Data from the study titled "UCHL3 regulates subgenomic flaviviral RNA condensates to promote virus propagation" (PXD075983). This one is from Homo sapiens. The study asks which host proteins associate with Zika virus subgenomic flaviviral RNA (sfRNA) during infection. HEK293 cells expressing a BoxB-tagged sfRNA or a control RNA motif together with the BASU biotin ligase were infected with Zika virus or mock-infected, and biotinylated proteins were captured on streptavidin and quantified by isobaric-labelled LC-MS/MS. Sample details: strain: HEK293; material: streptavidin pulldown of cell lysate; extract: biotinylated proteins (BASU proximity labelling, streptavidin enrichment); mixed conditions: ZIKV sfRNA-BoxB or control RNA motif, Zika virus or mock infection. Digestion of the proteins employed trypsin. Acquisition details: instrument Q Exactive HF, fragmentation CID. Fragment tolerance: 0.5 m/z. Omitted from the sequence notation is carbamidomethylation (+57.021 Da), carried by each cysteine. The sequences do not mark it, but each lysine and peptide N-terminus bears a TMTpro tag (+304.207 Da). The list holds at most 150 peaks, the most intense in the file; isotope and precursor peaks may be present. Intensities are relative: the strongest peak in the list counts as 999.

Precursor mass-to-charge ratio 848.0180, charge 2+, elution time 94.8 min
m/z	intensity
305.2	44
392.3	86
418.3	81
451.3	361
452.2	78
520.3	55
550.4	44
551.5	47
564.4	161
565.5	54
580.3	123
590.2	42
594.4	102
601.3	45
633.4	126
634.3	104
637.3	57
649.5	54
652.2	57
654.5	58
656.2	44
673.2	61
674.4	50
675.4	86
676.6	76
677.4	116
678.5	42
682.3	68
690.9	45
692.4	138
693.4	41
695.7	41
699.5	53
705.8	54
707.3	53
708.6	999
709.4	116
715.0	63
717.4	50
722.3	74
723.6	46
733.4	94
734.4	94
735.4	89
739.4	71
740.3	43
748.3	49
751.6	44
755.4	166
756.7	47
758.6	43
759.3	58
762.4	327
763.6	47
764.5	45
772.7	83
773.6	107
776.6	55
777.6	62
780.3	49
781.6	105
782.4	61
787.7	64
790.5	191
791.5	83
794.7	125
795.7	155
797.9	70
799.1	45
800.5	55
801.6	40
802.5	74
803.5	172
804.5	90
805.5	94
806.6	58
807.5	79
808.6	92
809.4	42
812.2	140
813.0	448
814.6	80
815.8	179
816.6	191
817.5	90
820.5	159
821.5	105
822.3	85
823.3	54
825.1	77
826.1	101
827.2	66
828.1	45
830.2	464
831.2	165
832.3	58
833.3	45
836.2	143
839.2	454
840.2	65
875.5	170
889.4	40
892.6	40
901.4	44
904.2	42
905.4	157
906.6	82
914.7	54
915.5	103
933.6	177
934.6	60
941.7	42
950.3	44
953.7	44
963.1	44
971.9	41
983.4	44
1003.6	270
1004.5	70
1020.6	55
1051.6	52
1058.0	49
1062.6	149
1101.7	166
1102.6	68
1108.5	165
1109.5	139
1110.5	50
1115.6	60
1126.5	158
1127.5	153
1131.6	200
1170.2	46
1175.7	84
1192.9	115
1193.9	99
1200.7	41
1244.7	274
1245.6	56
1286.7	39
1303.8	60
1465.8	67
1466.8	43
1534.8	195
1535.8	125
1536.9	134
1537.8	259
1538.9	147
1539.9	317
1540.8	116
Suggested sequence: SQLELQQLK
ID confidence: 99%
Formula: C63[13C]14H133N15[15N]4O22 | Monoisotopic mass: 1694.0224 Da | Intensity explained: 27% | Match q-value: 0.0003 | Organism: Homo sapiens | Observed mass: 1694.021 Da
Peaks accounted for:
mz,ion
451.3,y1
564.4,y2
692.4,y3
820.5,y4
933.6,y5
1062.6,y6
1175.7,y7
1303.8,y8
392.3,b1
520.3,b2
633.4,b3
762.4,b4
875.5,b5
1003.6,b6
1131.6,b7
1244.7,b8
675.4,y3-NH3
802.5,y4-H2O
803.5,y4-NH3
1286.7,y8-NH3
839.2,prec-H2O++
452.2,y1 13C
565.5,y2 13C
693.4,y3 13C
763.6,b4 13C
804.5,y4-NH3 13C
821.5,y4 13C
934.6,y5 13C
1004.5,b6 13C
1245.6,b8 13C